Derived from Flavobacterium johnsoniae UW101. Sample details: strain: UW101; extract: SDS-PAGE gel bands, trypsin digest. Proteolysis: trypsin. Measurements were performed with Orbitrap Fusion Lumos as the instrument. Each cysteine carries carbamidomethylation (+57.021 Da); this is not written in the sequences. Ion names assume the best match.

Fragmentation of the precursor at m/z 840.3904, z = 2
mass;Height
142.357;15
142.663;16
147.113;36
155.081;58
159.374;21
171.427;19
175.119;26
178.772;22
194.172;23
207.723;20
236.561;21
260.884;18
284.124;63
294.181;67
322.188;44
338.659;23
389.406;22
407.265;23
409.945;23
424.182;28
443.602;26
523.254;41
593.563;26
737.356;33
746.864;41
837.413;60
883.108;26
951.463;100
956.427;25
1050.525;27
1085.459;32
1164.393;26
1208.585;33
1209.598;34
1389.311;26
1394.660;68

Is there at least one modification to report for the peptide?
No, nothing to report.

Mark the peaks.
951.46: y7
1394.66: y12
294.18: y2
284.12: internal-PGE
837.41: y6
147.11: y1
1209.60: y10 isotope
737.36: y13-H2O++
1208.59: y10
1050.53: y8
407.27: y3

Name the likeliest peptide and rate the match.
1) GMPGEGTVNWDELFK (98%)

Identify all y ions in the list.
y1, y2, y3, y6, y7, y8, y10 and y12.